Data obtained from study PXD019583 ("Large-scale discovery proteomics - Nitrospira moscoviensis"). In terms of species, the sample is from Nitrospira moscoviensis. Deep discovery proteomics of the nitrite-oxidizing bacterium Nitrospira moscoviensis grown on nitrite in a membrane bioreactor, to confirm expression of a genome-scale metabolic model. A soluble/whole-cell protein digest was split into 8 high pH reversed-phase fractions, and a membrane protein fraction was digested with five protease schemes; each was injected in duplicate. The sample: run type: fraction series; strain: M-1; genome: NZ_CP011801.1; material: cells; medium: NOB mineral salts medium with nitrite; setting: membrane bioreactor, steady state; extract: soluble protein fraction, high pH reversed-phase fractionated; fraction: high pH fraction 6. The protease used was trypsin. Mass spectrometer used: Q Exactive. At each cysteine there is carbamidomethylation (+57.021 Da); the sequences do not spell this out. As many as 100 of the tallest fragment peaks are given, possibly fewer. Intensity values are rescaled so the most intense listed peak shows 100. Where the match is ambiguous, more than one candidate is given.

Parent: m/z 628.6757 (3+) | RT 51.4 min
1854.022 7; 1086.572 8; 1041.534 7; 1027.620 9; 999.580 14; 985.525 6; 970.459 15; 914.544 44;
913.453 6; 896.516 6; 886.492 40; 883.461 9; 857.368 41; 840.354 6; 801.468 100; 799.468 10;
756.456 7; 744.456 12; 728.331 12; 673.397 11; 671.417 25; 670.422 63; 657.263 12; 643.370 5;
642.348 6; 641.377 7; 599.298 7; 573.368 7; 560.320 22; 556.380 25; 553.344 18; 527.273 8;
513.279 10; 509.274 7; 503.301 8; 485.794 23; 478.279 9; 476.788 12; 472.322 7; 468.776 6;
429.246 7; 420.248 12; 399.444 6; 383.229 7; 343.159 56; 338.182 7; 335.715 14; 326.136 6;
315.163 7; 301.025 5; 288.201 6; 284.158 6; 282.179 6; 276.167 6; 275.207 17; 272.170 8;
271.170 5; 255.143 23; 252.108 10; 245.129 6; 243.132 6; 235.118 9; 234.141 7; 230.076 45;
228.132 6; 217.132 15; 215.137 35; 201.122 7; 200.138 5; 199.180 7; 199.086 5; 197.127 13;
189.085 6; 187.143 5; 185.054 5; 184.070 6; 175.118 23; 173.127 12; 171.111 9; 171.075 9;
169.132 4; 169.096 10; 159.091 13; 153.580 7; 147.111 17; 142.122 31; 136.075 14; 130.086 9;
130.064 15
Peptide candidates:
* TVHNFEEIIGTSPAIKK - 99%
Modifications: none; Monoisotopic mass: 1883.0153 Da; Taxon: Nitrospira moscoviensis; Measured neutral mass: 1883.005 Da; Order not shown by the fragments: T1-V2, N4-F5, T11-S12, P13-I15
Peak labels: 147.111 [y1]; 275.207 [y2]; 556.380 [y5]; 744.456 [y7]; 801.468 [y8]; 643.370 [y12++]; 201.122 [b2]; 338.182 [b3]; 599.298 [b5]; 728.331 [b6]; 857.368 [b7]; 970.459 [b8]; 130.086 [y1-NH3]; 883.461 [y16-NH3++]; 840.354 [b7-NH3]; 173.127 [a2]; 282.179 [int(PAI)]
Looks chimeric with: NDLLGALGPMKK (2+), giving 230.076 [b2]; 343.159 [b3]; 503.301 [y4]; 560.320 [y5]; 914.544 [y9]